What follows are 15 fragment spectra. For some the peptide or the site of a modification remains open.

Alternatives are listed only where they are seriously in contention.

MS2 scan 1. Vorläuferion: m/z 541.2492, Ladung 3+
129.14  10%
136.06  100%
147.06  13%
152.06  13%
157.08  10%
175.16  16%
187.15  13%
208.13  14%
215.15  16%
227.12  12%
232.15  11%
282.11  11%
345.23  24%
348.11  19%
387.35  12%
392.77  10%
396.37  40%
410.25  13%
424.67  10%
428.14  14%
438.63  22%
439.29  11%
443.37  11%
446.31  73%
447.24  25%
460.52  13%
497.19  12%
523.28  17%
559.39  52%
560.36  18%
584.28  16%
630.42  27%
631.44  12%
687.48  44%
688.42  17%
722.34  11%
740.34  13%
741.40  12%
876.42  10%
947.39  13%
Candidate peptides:
  GSHSQSSS(ph)PGALTLGR: 60%
  GSHSQSS(ph)SPGALTLGR: 30%
  GSHSQS(ph)SSPGALTLGR: 5%
The doubt is over which residue is modified.
Matched peaks for the leading candidate: 175.16 (y(1)); 215.15 (y(2)-NH3); 232.15 (y(2)); 282.11 (b(3)); 345.23 (y(3)); 392.77 (y(8)^2); 446.31 (y(4)); 447.24 (y(4) M+1); 497.19 (b(5)); 523.28 (b(11)-H2O^2); 559.39 (y(5)); 560.36 (y(5) M+1); 584.28 (b(6)); 630.42 (y(6)); 631.44 (y(6) M+1); 687.48 (y(7)); 688.42 (y(7) M+1); 740.34 (b(8)-H3PO4)

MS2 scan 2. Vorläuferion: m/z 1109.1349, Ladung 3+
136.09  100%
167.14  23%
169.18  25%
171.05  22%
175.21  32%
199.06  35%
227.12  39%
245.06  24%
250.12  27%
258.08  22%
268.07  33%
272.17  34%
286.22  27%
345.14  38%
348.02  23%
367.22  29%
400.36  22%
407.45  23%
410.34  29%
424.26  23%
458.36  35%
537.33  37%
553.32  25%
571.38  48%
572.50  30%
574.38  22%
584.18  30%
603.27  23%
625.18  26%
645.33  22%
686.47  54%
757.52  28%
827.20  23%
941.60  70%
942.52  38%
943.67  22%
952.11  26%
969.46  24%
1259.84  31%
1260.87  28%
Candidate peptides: no reliable match

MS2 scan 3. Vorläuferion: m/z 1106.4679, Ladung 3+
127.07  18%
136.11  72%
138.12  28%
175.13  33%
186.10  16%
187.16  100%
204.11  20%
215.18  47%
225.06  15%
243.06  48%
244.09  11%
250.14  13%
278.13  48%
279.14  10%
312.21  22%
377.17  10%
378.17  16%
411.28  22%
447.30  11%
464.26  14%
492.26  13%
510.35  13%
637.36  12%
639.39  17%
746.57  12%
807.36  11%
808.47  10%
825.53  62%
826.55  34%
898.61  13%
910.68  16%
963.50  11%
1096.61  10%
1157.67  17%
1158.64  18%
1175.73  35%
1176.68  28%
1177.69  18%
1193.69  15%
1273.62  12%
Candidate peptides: no confident match

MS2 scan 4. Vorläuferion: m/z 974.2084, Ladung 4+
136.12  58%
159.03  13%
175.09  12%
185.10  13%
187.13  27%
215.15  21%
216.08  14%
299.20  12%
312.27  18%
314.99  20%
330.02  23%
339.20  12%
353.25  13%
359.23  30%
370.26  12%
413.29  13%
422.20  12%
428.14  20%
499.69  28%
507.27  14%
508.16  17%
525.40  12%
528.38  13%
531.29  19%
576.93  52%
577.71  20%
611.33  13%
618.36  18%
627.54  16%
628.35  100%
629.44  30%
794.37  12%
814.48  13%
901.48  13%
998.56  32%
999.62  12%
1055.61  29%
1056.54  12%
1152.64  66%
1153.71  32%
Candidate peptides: unassigned

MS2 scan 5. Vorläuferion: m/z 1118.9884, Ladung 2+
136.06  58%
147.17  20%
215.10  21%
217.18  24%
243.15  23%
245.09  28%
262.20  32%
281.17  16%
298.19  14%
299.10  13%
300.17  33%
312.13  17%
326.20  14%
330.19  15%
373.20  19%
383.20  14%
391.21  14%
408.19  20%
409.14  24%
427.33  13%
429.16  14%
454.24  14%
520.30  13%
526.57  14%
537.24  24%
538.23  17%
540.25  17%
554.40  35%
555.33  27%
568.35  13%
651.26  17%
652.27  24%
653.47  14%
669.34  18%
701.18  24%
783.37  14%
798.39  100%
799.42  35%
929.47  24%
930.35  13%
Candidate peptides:
  LEGAGS(ph)ATIAEVEMPFYEDK: 50%
  LEGAGSAT(ph)IAEVEMPFYEDK: 50%
The doubt is over which residue is modified.
Matched peaks for the leading candidate: 136.06 (imm(Y)); 147.17 (y(1)); 215.10 (a(2)); 243.15 (b(2)); 262.20 (y(2)); 300.17 (b(3)); 373.20 (y(3)-H2O); 391.21 (y(3)); 537.24 (y(4)-NH3); 554.40 (y(4)); 568.35 (b(7)-H3PO4); 669.34 (b(8)-H3PO4); 798.39 (y(6)); 799.42 (y(6) M+1); 929.47 (y(7)); 930.35 (y(7) M+1)

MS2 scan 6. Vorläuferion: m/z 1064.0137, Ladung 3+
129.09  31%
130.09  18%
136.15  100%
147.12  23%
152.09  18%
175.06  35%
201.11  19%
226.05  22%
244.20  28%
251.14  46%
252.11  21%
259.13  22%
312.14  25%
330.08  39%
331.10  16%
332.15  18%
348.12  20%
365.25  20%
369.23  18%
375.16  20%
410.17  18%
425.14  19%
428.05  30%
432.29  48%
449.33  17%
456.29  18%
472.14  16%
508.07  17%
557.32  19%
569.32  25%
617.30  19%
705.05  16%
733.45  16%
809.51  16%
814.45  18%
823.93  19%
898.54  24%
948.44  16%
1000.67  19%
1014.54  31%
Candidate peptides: unassigned

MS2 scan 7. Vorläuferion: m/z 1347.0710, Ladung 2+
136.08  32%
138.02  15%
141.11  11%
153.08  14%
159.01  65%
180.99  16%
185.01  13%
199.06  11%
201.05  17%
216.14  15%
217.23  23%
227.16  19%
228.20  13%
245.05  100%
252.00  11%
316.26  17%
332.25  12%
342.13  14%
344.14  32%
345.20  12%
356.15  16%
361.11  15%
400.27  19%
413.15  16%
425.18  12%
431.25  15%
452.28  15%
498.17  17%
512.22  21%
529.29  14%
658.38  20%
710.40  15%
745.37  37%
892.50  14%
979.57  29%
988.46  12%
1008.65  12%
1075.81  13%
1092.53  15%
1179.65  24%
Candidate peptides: not identified

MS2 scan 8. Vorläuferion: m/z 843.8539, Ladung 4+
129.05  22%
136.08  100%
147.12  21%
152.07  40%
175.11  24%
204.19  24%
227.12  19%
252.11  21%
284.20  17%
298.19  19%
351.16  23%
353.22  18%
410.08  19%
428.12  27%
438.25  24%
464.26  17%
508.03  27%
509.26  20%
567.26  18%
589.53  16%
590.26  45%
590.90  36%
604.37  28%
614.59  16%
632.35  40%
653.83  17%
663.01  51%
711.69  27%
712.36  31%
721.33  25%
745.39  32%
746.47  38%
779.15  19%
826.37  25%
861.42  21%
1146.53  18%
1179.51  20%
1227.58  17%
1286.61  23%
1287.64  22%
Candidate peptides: not identified

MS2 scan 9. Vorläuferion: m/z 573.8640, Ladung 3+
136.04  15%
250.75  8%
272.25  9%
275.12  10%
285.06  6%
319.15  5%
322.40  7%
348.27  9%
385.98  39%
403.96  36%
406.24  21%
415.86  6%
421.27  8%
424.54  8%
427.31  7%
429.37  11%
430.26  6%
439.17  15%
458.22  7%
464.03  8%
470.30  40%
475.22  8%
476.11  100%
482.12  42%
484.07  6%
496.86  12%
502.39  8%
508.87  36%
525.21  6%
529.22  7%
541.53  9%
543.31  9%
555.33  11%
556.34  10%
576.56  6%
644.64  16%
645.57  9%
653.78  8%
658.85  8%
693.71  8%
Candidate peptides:
  HHRS(ph)S(ph)SGS(ph)THSGSR: 20%
  HHRS(ph)S(ph)S(ph)GSTHSGSR: 20%
  HHRS(ph)SS(ph)GS(ph)THSGSR: 15%
  HHRSS(ph)S(ph)GS(ph)THSGSR: 15%
The doubt is over which residue is modified.
Matched peaks for the leading candidate: 250.75 (b(4)-H3PO4^2); 272.25 (y(5)^2); 275.12 (b(2)); 319.15 (y(3)); 385.98 (y(8)-H3PO4^2); 406.24 (y(4) or y(7)^2); 429.37 (y(9)-H3PO4^2); 439.17 (b(10)^3); 525.21 (y(5)-H2O); 541.53 (parent-H3PO4^3); 543.31 (y(5))

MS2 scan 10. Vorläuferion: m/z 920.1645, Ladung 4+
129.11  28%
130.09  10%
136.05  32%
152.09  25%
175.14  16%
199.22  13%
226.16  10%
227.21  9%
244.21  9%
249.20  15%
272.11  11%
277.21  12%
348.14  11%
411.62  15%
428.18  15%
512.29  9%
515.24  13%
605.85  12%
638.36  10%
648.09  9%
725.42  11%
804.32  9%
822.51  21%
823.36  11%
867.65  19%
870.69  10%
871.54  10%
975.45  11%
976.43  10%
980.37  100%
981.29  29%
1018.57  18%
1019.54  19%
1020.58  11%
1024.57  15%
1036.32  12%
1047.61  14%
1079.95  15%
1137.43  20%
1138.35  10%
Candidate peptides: no confident match

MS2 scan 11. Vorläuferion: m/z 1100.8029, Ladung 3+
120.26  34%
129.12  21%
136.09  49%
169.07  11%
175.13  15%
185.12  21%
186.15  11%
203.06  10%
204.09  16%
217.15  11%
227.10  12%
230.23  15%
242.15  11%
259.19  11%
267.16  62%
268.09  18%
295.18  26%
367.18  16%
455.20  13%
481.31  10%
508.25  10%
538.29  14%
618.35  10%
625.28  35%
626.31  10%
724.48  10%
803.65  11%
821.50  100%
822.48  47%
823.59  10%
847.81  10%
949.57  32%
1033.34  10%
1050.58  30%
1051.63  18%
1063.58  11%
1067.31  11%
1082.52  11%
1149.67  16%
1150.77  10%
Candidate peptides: no confident match

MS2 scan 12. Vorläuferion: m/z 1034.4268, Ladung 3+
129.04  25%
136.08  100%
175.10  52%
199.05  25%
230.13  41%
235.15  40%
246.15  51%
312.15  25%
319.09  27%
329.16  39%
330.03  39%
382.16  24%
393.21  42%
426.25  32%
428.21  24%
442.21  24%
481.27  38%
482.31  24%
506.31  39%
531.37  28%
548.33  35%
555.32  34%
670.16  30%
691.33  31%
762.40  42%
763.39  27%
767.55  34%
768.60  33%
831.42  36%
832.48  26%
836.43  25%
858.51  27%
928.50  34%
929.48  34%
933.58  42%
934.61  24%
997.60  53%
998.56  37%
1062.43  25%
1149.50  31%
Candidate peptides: not identified

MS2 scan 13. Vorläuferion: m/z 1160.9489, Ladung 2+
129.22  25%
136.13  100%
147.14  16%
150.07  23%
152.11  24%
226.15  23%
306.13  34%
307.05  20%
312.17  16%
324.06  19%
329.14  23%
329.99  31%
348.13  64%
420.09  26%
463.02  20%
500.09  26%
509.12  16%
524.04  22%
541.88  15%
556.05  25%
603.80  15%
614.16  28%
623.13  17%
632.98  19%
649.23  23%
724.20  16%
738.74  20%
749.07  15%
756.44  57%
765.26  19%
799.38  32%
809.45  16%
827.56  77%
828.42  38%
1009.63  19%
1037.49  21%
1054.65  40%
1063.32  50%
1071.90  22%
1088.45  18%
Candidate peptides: not identified

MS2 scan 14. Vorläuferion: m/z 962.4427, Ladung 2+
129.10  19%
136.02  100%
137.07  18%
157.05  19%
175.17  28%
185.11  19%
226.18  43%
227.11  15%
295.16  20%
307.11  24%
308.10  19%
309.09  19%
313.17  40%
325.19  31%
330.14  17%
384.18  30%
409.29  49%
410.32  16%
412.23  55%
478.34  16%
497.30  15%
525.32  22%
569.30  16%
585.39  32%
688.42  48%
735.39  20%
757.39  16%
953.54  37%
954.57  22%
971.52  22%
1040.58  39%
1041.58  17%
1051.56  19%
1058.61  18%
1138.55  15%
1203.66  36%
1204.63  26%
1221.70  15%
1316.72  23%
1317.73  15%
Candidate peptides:
  SPQVLYSPVS(ph)PLS(ph)PHR: 50%
  SPQVLY(ph)SPVSPLS(ph)PHR: 25%
  SPQVLYS(ph)PVSPLS(ph)PHR: 15%
  SPQVLYS(ph)PVS(ph)PLSPHR: 10%
The doubt is over which residue is modified.
Matched peaks for the leading candidate: 136.02 (imm(Y)); 157.05 (a(2) or y(1)-H2O); 175.17 (y(1)); 185.11 (b(2)); 295.16 (b(3)-H2O or y(2)-NH3); 313.17 (b(3)); 384.18 (a(4)); 409.29 (y(3)); 410.32 (y(3) M+1); 412.23 (b(4)); 478.34 (y(4)-H3PO4); 497.30 (a(5)); 525.32 (b(5)); 688.42 (b(6)); 757.39 (b(7)-H2O); 971.52 (b(9)); 1040.58 (b(10)-H3PO4); 1041.58 (b(10)-H3PO4 M+1); 1051.56 (y(9)-H3PO4); 1138.55 (b(10) or y(10)-H3PO4)

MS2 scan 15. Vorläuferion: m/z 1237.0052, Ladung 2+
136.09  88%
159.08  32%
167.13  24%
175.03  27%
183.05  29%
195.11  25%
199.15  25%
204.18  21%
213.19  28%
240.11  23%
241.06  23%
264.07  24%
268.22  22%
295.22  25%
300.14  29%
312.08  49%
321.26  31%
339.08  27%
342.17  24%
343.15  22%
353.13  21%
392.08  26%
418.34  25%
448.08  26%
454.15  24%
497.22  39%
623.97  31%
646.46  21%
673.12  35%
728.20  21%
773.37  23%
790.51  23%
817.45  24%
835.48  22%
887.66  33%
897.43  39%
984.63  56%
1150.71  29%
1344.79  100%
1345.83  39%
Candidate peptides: unassigned

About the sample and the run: Source organism: Mus musculus. Source instrument: Orbitrap Fusion Lumos. The fragment scans are low resolution (about ±0.5 m/z).